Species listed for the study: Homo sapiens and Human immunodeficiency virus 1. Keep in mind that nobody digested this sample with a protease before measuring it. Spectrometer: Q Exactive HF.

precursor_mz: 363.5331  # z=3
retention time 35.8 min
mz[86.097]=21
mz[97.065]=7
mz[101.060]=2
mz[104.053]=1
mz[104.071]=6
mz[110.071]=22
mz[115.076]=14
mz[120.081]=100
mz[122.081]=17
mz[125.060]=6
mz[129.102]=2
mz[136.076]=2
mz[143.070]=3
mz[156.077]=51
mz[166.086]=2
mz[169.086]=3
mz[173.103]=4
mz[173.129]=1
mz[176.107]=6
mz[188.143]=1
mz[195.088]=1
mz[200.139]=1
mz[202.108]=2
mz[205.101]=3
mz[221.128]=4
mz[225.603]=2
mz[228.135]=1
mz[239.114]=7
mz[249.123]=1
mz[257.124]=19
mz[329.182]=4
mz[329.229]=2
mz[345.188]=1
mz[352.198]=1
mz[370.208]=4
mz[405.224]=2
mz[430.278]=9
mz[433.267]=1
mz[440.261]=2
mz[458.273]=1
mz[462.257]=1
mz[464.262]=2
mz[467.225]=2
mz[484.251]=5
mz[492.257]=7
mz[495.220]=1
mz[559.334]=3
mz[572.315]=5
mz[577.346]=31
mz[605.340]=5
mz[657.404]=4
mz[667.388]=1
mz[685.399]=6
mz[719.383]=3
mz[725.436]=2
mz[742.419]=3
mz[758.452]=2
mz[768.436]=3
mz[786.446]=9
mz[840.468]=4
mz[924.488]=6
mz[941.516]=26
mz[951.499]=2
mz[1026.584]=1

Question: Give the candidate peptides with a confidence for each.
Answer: FTRSINITH, 0.99

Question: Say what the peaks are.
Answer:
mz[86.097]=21 [imm. L/I]
mz[97.065]=7 [unknown]
mz[101.060]=2 [unknown]
mz[104.053]=1 [unknown]
mz[104.071]=6 [unknown]
mz[110.071]=22 [imm. H]
mz[115.076]=14 [unknown]
mz[120.081]=100 [imm. F]
mz[122.081]=17 [unknown]
mz[125.060]=6 [unknown]
mz[129.102]=2 [unknown]
mz[136.076]=2 [unknown]
mz[143.070]=3 [unknown]
mz[156.077]=51 [y1+]
mz[166.086]=2 [unknown]
mz[169.086]=3 [unknown]
mz[173.103]=4 [unknown]
mz[173.129]=1 [unknown]
mz[176.107]=6 [unknown]
mz[188.143]=1 [unknown]
mz[195.088]=1 [unknown]
mz[200.139]=1 [internal IN-CO]
mz[202.108]=2 [unknown]
mz[205.101]=3 [unknown]
mz[221.128]=4 [a2+]
mz[225.603]=2 [unknown]
mz[228.135]=1 [internal IN]
mz[239.114]=7 [y2-H2O+]
mz[249.123]=1 [b2+]
mz[257.124]=19 [y2+]
mz[329.182]=4 [internal NIT]
mz[329.229]=2 [unknown]
mz[345.188]=1 [internal TRS]
mz[352.198]=1 [y3-H2O+]
mz[370.208]=4 [y3+]
mz[405.224]=2 [b3+]
mz[430.278]=9 [unknown]
mz[433.267]=1 [unknown]
mz[440.261]=2 [unknown]
mz[458.273]=1 [internal TRSI]
mz[462.257]=1 [y8-H2O++]
mz[464.262]=2 [a4+]
mz[467.225]=2 [y4-NH3+]
mz[484.251]=5 [y4+]
mz[492.257]=7 [b4+]
mz[495.220]=1 [unknown]
mz[559.334]=3 [unknown]
mz[572.315]=5 [unknown]
mz[577.346]=31 [a5+]
mz[605.340]=5 [b5+]
mz[657.404]=4 [unknown]
mz[667.388]=1 [unknown]
mz[685.399]=6 [unknown]
mz[719.383]=3 [b6+]
mz[725.436]=2 [unknown]
mz[742.419]=3 [unknown]
mz[758.452]=2 [unknown]
mz[768.436]=3 [unknown]
mz[786.446]=9 [unknown]
mz[840.468]=4 [y7+]
mz[924.488]=6 [y8-NH3+]
mz[941.516]=26 [y8+]
mz[951.499]=2 [unknown]
mz[1026.584]=1 [unknown]

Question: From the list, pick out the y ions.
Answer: y1, y2, y3, y4, y7 and y8.

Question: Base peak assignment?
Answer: The annotation at m/z 120.081 is imm. F, which stands for the immonium ion of phenylalanine.